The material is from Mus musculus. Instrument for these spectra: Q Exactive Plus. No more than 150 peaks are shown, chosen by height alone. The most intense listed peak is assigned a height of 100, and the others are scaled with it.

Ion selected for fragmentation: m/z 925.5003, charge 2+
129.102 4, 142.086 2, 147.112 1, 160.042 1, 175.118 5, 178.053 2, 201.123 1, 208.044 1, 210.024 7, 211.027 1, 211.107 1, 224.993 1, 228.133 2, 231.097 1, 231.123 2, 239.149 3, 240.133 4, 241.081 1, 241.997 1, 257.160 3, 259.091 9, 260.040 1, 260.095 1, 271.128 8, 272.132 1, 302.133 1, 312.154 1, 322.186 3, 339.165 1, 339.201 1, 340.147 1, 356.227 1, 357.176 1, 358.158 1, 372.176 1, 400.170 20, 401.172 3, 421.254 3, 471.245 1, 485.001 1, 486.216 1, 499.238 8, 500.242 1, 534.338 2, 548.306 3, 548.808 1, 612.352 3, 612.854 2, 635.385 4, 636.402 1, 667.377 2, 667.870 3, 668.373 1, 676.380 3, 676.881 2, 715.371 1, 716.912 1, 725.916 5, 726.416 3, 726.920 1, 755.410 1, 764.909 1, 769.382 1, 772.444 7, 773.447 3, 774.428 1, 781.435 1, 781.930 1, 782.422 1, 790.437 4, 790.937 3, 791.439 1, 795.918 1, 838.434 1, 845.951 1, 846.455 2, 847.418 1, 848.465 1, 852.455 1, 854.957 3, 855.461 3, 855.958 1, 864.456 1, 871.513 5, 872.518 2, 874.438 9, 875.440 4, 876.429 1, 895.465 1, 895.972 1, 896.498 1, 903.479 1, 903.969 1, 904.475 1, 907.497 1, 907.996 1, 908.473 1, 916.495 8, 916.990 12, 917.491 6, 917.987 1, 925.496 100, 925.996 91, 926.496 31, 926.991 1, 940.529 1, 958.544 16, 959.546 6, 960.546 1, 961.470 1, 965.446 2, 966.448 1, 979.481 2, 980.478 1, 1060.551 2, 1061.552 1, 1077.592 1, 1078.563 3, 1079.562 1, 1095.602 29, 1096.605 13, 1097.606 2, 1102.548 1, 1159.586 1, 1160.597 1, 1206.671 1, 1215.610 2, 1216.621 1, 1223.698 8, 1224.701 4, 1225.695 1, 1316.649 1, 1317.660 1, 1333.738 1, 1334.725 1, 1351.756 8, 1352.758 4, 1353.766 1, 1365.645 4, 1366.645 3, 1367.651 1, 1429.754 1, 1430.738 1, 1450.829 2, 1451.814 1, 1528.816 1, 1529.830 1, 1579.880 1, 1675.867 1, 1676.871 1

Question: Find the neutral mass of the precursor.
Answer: Neutral mass = 2 × (m/z − 1.00728) = 1848.986 Da.

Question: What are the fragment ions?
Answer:
ion	m/z
b1	142.086
y1	175.118
internal VQ	228.133
internal EE-CO	231.097
internal EE-H2O	241.081
internal QK	257.160
internal EE	259.091
internal EE iso1	260.095
b2	271.128
b2 iso1	272.132
y2	322.186
internal EVQ-H2O	339.165
internal EEV-H2O	340.147
internal VQK	356.227
internal EVQ	357.176
internal EEV	358.158
a3	372.176
b3	400.170
b3 iso1	401.172
y3	421.254
a4	471.245
internal EEVQ	486.216
b4	499.238
b4 iso1	500.242
y4	534.338
y9^2	548.306
y9^2 iso1	548.808
y10^2	612.352
y10^2 iso1	612.854
y5	635.385
y11-H2O^2	667.377
y11-NH3^2	667.870
y11-NH3^2 iso1	668.373
y11^2	676.380
y11^2 iso1	676.881
b12^2	715.371
y12-H2O^2	716.912
y12^2	725.916
y12^2 iso1	726.416
y12^2 iso2	726.920
b13^2	764.909
y6	772.444
y6 iso1	773.447
y13-H2O^2	781.435
y13-NH3^2	781.930
y13-NH3^2 iso1	782.422
y13^2	790.437
y13^2 iso1	790.937
y13^2 iso2	791.439
b14^2	838.434
y14-H2O^2	845.951
y14-H2O^2 iso1	846.455
y14^2	854.957
y14^2 iso1	855.461
y14^2 iso2	855.958
y7	871.513
y7 iso1	872.518
b7-H2O	874.438
b7-H2O iso1	875.440
b7-H2O iso2	876.429
precursor-H2O^2	916.495
precursor-NH3^2	916.990
precursor-NH3^2 iso1	917.491
precursor-NH3^2 iso2	917.987
precursor^2	925.496
precursor^2 iso1	925.996
precursor^2 iso2	926.496
precursor^2 iso3	926.991
y8-H2O	940.529
y8	958.544
y8 iso1	959.546
y8 iso2	960.546
b8-H2O	961.470
b8	979.481
b8 iso1	980.478
y9-H2O	1077.592
y9	1095.602
y9 iso1	1096.605
y9 iso2	1097.606
y10-NH3	1206.671
b10	1215.610
b10 iso1	1216.621
y10	1223.698
y10 iso1	1224.701
y10 iso2	1225.695
b11	1316.649
b11 iso1	1317.660
y11-H2O	1333.738
y11-NH3	1334.725
y11	1351.756
y11 iso1	1352.758
y11 iso2	1353.766
y12	1450.829
y12 iso1	1451.814
b13	1528.816
b13 iso1	1529.830
b14	1675.867
b14 iso1	1676.871

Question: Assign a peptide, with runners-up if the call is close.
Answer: {"[Acetyl]-VEEVQKHSVHTLVFR": "99%"}

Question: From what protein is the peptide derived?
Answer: Pleiotropic regulator 1 (Plrg1, Q922V4), residues 2 to 16.

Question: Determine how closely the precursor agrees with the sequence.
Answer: The deviation from the calculated m/z of 925.4996 is +0.8 ppm.